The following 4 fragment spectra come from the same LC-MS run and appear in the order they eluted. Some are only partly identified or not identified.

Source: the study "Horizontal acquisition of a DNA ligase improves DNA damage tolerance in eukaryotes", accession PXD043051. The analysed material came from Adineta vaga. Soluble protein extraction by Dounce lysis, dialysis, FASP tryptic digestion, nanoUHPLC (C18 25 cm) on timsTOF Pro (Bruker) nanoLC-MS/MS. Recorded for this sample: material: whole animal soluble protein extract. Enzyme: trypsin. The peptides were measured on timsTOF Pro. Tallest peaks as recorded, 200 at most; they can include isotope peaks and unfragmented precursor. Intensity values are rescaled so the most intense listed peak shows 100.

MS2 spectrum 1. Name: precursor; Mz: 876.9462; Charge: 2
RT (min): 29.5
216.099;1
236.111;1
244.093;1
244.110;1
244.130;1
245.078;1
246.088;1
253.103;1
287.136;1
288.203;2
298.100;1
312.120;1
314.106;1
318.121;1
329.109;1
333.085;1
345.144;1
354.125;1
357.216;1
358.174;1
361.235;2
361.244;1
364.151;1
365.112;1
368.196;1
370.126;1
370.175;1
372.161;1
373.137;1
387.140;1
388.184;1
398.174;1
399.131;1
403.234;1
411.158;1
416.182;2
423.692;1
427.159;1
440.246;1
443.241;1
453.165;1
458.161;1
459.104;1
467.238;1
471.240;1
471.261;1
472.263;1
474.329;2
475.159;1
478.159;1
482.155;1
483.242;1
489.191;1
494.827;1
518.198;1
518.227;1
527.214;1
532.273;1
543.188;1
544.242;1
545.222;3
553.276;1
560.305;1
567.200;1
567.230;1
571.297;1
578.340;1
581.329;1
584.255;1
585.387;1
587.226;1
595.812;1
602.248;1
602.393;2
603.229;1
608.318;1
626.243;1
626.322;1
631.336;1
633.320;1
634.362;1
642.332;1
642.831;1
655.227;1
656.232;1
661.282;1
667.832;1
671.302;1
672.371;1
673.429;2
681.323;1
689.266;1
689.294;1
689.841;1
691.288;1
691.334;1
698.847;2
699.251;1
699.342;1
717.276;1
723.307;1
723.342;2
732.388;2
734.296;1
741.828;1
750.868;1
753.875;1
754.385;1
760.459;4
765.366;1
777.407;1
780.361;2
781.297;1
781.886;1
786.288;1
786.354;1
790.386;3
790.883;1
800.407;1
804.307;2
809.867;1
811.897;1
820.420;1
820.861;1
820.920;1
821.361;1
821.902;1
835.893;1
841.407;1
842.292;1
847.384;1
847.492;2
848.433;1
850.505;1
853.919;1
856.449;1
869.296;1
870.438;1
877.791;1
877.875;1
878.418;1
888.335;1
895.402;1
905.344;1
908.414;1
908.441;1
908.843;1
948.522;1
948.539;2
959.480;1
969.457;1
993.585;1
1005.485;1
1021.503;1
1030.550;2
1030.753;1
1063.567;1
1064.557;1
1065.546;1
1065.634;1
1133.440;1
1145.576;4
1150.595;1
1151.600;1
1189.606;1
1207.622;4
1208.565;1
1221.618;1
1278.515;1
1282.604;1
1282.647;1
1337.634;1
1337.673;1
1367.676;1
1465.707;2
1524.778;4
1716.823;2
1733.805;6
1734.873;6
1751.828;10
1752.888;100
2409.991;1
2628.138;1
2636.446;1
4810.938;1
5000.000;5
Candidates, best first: {"LDKNHDGQITVEDLR": "90%"}
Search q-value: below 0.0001; Measured neutral mass: 1751.878 Da
Explained peaks: 288.20 is y_2, 357.22 is b_3, 403.23 is y_3, 471.26 is b_4, 532.27 is y_4, 553.28 is b_10-NH3++, 608.32 is b_5, 631.34 is y_5, 633.32 is y_11-NH3++, 689.84 is y_12-H2O++, 698.85 is y_12++, 699.34 is y_12++ isotope, 723.34 is b_6, 732.39 is y_6, 753.88 is y_13-H2O++, 780.36 is b_7, 811.90 is y_14-NH3++, 908.41 is b_8, 1021.50 is b_9, 1030.55 is y_9, 1145.58 is y_10, 1221.62 is b_11, 1282.65 is y_11, 1465.71 is b_13, 1524.78 is y_13, 1752.89 is parent

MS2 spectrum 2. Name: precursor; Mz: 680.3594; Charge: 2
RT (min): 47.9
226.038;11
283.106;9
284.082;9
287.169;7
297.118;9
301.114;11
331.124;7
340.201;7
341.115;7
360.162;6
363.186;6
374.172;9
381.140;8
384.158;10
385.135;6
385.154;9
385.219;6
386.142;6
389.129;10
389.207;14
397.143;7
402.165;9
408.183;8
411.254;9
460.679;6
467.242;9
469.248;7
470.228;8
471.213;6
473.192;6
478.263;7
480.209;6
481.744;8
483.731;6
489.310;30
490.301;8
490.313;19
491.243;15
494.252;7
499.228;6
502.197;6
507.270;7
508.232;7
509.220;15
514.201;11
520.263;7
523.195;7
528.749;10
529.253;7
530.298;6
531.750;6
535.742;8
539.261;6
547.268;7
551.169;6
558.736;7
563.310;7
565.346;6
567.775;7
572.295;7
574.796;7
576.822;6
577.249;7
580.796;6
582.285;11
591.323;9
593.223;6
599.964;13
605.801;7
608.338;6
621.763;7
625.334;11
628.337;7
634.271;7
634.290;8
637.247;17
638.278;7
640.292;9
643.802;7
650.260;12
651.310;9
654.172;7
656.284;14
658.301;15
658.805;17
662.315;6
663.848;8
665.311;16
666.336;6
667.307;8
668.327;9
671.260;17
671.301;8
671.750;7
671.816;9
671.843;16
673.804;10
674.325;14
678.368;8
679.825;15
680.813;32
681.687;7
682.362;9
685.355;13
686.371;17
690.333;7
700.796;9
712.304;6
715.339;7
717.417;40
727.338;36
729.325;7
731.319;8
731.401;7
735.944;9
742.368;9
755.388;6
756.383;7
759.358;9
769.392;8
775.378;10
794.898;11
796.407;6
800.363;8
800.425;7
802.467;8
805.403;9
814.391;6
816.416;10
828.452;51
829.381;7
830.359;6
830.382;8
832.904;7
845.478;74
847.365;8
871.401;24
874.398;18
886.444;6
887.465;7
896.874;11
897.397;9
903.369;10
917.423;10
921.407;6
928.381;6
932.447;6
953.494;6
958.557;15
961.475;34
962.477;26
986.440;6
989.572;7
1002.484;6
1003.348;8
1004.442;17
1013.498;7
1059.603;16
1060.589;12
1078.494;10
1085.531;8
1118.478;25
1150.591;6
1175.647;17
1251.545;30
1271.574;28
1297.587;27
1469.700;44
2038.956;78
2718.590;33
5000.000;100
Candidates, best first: {"ANDTIQLDIATGK": "99%"}
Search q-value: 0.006; Measured neutral mass: 1358.704 Da
Explained peaks: 283.11 is b_3-H2O, 287.17 is y_3-H2O, 301.11 is b_3, 331.12 is internal NDT, 384.16 is b_4-H2O, 385.14 is b_4-NH3, 402.17 is b_4, 489.31 is y_5, 490.31 is y_5 isotope, 530.30 is y_10++, 671.84 is parent-NH3++, 717.42 is y_7, 756.38 is b_7, 828.45 is y_8-NH3, 845.48 is y_8, 871.40 is b_8, 958.56 is y_9, 1059.60 is y_10

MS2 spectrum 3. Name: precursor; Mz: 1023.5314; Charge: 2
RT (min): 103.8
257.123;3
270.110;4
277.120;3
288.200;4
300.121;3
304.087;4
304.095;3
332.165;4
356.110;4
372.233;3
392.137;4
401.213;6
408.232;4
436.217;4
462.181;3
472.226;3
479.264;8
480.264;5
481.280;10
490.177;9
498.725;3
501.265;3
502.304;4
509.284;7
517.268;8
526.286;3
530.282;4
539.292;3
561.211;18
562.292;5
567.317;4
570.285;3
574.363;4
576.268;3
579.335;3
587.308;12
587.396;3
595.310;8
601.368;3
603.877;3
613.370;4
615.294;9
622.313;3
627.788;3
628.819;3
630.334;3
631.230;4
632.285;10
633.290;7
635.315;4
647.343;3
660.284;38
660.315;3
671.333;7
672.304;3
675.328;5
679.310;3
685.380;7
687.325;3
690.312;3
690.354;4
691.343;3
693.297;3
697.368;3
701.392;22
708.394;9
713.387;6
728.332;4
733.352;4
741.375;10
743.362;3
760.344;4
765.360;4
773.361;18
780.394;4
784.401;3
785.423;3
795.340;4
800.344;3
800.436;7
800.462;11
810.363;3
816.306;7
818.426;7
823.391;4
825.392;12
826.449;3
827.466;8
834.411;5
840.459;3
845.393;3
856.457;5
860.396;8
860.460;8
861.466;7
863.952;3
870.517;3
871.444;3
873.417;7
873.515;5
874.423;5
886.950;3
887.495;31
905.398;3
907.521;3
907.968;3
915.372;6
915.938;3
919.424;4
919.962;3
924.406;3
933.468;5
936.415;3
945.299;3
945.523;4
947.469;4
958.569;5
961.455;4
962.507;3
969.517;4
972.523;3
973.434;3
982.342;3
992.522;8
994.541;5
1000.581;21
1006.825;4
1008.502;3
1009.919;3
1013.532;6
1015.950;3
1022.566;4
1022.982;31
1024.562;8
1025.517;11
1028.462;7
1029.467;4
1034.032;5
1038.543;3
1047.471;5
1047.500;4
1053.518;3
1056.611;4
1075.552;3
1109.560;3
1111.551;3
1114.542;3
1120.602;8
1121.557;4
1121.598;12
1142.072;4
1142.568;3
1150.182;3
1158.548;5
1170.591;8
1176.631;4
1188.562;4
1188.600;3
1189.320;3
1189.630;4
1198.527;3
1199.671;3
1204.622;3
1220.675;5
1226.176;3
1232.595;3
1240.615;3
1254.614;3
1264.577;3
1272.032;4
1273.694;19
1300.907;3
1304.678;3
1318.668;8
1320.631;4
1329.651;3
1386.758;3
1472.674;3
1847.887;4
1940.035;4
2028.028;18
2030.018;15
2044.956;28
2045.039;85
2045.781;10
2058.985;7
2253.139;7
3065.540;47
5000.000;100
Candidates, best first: {"DGMWAVLSWLSVLANIDR": "99%"}
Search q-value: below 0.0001; Measured neutral mass: 2045.048 Da
Explained peaks: 304.10 is b_3, 462.18 is a_4, 490.18 is b_4, 517.27 is y_4, 561.21 is b_5, 632.29 is a_6, 633.29 is a_6 isotope, 660.28 is b_6, 685.38 is y_12-NH3++, 701.39 is y_6, 773.36 is b_7, 800.46 is y_7, 860.40 is b_8, 887.50 is y_8, 1000.58 is y_9, 1028.46 is b_9-H2O, 1029.47 is b_9-H2O isotope, 1273.69 is y_11, 1386.76 is y_12

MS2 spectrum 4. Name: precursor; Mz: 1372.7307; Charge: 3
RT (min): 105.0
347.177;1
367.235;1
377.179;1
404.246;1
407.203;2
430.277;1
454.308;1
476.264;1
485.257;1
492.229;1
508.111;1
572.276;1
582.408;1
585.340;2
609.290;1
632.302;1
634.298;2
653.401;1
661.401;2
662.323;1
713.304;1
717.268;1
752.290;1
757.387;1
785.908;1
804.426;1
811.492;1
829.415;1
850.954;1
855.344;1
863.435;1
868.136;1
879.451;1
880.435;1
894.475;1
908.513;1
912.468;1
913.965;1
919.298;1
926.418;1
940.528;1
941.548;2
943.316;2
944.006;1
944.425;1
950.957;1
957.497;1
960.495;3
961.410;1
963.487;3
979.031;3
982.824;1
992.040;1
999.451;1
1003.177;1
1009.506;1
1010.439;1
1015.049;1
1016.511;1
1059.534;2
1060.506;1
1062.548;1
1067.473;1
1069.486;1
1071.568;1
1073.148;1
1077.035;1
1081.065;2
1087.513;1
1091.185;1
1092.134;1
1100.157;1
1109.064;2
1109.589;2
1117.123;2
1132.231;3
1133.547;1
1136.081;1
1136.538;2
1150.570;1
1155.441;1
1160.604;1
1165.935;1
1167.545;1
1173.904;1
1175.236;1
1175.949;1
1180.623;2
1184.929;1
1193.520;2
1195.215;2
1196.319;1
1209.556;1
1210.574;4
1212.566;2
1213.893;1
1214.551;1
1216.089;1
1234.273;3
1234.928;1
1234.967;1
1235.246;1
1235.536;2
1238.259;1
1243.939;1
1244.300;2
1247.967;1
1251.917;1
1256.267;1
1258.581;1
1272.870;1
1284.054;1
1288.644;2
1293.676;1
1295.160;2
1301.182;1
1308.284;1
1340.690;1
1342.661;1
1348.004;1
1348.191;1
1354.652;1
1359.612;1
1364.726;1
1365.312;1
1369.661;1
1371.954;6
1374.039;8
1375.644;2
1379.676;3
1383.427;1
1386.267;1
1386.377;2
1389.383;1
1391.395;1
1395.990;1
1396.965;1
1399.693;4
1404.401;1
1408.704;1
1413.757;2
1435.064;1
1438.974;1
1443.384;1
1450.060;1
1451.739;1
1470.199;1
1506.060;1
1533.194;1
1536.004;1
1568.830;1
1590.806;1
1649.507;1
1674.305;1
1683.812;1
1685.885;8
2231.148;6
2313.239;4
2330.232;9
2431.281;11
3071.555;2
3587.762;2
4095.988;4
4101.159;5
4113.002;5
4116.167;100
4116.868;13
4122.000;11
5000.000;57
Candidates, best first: {"KIDDIIIEYISNENC(+57.02)LILAVTPANIDIVTSDALVMAR": "60%"}
Measured neutral mass: 4115.170 Da
Explained peaks: 476.26 is y_4, 785.91 is y_15-H2O++, 811.49 is b_7, 940.53 is b_8, 963.49 is y_9, 979.03 is y_19++, 1062.55 is y_10, 1071.57 is b_18-H2O++, 1348.19 is b_24-H2O++, 1413.76 is b_25++, 1568.83 is b_28-NH3++, 1685.89 is y_16, 2231.15 is b_19, 2330.23 is b_20, 2431.28 is b_21, 4116.17 is parent